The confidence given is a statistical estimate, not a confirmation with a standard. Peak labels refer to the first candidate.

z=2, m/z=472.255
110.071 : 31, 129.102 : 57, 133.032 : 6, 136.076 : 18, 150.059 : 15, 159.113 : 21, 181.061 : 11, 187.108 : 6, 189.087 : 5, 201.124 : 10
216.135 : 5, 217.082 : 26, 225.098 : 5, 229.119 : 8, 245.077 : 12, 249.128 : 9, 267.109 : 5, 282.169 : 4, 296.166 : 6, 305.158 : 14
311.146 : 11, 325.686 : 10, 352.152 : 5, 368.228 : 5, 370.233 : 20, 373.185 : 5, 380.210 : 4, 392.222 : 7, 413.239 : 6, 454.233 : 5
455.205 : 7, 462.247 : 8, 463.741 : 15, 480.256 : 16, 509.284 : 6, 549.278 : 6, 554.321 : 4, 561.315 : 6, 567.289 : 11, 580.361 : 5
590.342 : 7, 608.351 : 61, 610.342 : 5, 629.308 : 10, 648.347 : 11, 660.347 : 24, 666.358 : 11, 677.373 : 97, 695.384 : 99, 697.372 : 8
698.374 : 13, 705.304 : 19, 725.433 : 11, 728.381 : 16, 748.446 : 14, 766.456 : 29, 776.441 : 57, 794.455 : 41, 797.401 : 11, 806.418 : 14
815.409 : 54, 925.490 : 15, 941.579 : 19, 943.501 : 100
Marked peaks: 943.50 is p+, 695.38 is b7+, 677.37 is b7-H2O+, 608.35 is b6+, 776.44 is b8-H2O+, 815.41 is y8+, 794.46 is b8+, 110.07 is immonium H, 766.46 is a8+, 159.11 is int. SV-CO, 728.38 is y7+, 150.06 is y1+, 463.74 is p-NH3++, 797.40 is y8-H2O+, 629.31 is y6+, 249.13 is y2+, 590.34 is b6-H2O+, 455.21 is y4-H2O+, 187.11 is int. SV, 296.17 is b6-NH3++, 580.36 is a6+, 225.10 is int. HS, 216.14 is b2+
Top hit: KSVGVHSVM
How sure: 0.99
Backbone bonds with an ion: 6 of 8
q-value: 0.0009
Protein: DNA excision repair protein ERCC-6 (ERCC6, Q03468)
Taxon: Homo sapiens
Observed mass: 942.495 Da

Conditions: The sample was obtained from Homo sapiens. Digestion protocol: none (no protease). The instrument in this experiment was Orbitrap Ascend.